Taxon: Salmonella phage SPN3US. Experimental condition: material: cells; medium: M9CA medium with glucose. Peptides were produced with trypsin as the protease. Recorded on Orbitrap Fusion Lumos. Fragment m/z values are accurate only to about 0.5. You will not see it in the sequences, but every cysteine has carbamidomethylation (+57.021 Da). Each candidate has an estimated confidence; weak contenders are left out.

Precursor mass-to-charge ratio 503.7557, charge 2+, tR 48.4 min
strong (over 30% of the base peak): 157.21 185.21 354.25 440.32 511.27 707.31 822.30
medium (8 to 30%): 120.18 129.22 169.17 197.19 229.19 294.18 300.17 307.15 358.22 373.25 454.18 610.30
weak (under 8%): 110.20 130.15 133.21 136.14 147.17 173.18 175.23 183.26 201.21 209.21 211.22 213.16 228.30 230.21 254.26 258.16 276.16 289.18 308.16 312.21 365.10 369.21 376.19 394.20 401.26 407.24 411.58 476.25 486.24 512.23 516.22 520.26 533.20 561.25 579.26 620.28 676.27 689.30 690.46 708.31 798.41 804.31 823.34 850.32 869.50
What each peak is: 147.17 [y1] | 307.15 [y2] | 454.18 [y3] | 511.27 [y4] | 610.30 [y5] | 707.31 [y6] | 354.25 [y6++] | 822.30 [y7] | 185.21 [b2] | 300.17 [b3] | 129.22 [y1-H2O] | 289.18 [y2-H2O] | 804.31 [y7-H2O] | 157.21 [a2] | 369.21 [a4] | 120.18 [F immonium] | 512.23 [y4 M+1] | 708.31 [y6 M+1] | 823.34 [y7 M+1]
Best match: ALDPVGFCK, 0.99
Modifications: only the fixed ones; Theoretical neutral mass: 1005.4954 Da; Share of listed intensity explained: 63%; Bond coverage: 7 of 8; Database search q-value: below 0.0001; Organism: Salmonella phage; Measured neutral mass: 1005.497 Da